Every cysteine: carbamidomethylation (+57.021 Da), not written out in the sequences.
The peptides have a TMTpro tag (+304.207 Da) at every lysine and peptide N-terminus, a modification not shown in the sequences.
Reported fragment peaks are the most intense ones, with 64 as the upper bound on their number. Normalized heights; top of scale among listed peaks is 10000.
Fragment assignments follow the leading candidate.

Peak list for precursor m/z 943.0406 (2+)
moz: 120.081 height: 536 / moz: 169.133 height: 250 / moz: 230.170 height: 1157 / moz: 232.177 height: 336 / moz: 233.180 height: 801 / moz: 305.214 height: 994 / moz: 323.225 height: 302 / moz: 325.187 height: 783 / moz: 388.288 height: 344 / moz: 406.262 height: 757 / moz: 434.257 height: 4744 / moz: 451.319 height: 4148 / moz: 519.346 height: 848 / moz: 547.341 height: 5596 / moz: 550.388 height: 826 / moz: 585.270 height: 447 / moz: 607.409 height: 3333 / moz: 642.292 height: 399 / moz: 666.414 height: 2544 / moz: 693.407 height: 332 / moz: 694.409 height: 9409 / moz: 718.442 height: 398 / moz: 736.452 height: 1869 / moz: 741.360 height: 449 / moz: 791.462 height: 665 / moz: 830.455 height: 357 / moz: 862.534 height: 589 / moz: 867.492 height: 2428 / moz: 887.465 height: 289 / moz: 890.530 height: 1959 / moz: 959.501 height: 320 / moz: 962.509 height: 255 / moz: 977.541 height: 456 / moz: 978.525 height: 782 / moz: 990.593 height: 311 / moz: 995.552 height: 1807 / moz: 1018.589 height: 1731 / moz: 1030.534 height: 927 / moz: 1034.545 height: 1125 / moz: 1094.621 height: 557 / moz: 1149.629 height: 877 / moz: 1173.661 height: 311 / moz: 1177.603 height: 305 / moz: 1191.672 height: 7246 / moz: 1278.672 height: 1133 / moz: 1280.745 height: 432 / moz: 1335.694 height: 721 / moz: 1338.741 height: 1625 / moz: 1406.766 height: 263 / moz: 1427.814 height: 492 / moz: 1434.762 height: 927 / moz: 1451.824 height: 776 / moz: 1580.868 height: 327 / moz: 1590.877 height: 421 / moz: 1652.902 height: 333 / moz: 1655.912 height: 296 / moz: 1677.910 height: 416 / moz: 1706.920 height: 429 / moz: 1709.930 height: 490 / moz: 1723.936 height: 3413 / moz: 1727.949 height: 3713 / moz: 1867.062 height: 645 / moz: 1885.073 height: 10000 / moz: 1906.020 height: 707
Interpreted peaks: 451.319 (y1 +K), 550.388 (y2 +V), 607.409 (y3 +G), 736.452 (y4 +E), 867.492 (y5 +M), 995.552 (y6 +Q), 1094.621 (y7 +V), 1191.672 (y8 +P), 1338.741 (y9 +F), 1451.824 (y10 +L), 434.257 (b1 +E), 547.341 (b2 +L), 694.409 (b3 +F), 791.462 (b4 +P), 890.530 (b5 +V), 1018.589 (b6 +Q), 1149.629 (b7 +M), 1278.672 (b8 +E), 1335.694 (b9 +G), 1434.762 (b10 +V), 718.442 (y4-H2O), 977.541 (y6-H2O), 978.525 (y6-NH3), 1173.661 (y8-H2O), 406.262 (a1), 519.346 (a2), 666.414 (a3), 862.534 (a5), 990.593 (a6), 1406.766 (a10), 1885.073 (precursor), 325.187 (int PVQ), 585.270 (int PVQME), 642.292 (int PVQMEG), 120.081 (immonium F), 305.214 (cleaved tag)
Candidate: ELFPVQMEGVK
Match confidence: high
Not ruled out: none found
PTMs: only the fixed ones
Molecular formula: C74[13C]14H143N15[15N]4O23S
Backbone bonds with an ion: 10 of 10
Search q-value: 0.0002
Source protein: Mitochondrial import receptor subunit TOM40 homolog (Tomm40, Q75Q40)
Protein positions: 92-102
Species: Rattus norvegicus

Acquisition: The sample is from Rattus norvegicus. Peptides were generated by digestion with trypsin. For these measurements the instrument was Q Exactive HF.